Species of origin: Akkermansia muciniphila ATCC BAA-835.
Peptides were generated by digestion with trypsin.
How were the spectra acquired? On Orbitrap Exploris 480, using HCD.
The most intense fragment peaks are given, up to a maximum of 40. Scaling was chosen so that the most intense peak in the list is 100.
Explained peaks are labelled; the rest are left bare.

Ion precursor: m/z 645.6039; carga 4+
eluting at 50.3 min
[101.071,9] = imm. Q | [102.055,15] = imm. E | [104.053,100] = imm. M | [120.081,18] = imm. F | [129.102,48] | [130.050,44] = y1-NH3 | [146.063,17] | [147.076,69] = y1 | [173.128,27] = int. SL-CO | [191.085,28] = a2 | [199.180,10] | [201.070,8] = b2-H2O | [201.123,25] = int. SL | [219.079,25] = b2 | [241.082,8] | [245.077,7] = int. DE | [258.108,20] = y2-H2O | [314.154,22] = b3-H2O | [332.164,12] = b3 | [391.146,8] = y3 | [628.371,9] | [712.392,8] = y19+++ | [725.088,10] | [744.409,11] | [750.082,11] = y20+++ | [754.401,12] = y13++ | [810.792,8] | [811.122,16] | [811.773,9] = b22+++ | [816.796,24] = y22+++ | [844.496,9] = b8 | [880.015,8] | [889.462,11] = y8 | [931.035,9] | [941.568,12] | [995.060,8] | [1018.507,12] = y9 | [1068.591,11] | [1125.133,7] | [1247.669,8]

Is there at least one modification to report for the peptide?
Modifications to report: none.

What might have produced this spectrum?
MSLLTAKVLDFLTKEAKVTVDEQ, 99%

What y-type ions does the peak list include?
y1, y3, y8, y9, y13, y19, y20 and y22.

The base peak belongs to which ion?
At m/z 104.053 the ion is imm. M, which denotes the immonium ion of methionine.

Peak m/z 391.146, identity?
Ion y3 is the peak at m/z 391.146: the last 3 residues (DEQ), charge 1+.

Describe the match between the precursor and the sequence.
The mass error is -2.4 ppm, as the calculated m/z is 645.6055.